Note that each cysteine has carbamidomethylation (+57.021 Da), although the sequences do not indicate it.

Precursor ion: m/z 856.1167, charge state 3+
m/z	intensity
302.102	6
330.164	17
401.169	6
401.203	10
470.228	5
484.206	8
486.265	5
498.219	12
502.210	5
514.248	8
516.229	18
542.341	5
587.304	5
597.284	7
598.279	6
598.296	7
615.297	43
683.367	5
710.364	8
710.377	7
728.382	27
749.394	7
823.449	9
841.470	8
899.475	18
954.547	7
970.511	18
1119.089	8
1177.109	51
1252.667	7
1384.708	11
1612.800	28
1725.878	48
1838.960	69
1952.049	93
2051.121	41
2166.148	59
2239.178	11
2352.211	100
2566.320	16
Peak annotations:
542.341: y5
899.475: y8
970.511: y9
749.394: y14^2+
1612.800: y15
1725.878: y16
1838.960: y17
1952.049: y18
2051.121: y19
2166.148: y20
1119.089: y21^2+
2352.211: y22
330.164: b3
401.203: b4
516.229: b5
615.297: b6
728.382: b7
841.470: b8
954.547: b9
498.219: b5-18
597.284: b6-18
710.377: b7-18
823.449: b8-18
587.304: a6
401.169: internal DADV
Interpretation: TLDADVIILDLEDAVAPEMKPAAR
Probability correct: 0.99
Alternatives: none in contention
PTMs: none
Formula: C112H188N28O38S
Theoretical neutral mass: 2565.3360 Da
Matched intensity: 81%
Backbone bonds with an ion: 12 of 23
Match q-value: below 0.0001
From protein: Citrate lyase beta chain/citryl-CoA lyase subunit (CCNA_03774, A0A0H3CCF9)
Position in protein: 29-52
Organism: Caulobacter vibrioides

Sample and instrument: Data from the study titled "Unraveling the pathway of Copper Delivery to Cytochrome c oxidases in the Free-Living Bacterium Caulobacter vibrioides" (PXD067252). The sample was obtained from Caulobacter vibrioides NA1000. Sample details: strain: NA1000; material: whole cells. Digestion enzyme: trypsin. MS instrument: timsTOF Pro.